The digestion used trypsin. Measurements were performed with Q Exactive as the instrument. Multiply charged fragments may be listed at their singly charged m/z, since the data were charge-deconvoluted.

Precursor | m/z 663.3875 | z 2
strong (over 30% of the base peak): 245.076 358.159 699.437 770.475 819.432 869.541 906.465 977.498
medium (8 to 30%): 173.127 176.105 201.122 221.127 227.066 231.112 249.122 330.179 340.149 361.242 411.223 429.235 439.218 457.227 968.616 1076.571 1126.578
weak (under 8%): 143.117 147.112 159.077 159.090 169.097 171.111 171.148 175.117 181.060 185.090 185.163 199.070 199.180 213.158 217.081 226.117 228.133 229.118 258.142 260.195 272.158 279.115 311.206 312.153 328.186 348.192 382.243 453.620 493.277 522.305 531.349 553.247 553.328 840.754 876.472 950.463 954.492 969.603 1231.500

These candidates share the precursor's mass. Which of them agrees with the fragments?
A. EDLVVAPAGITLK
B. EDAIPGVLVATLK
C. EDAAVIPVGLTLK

Candidate A. Ion matches (b and y): 11 for A, 5 for B and 5 for C.

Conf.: very strong, 99%
Fragment annotation:
143.117,int. VA-28
147.112,y1
169.097,int. AP
171.111,int. VA
185.163,int. LV-28
201.122,int. DL-28
213.158,int. LV
217.081,a2
226.117,int. PAG
227.066,b2-18
229.118,int. DL
245.076,b2
260.195,y2
272.158,int. GIT
328.186,int. DLV
340.149,b3-18
358.159,b3
361.242,y3
429.235,a4
439.218,b4-18
457.227,b4
531.349,y5
553.328,int. PAGITL
699.437,y7
770.475,y8
869.541,y9
968.616,y10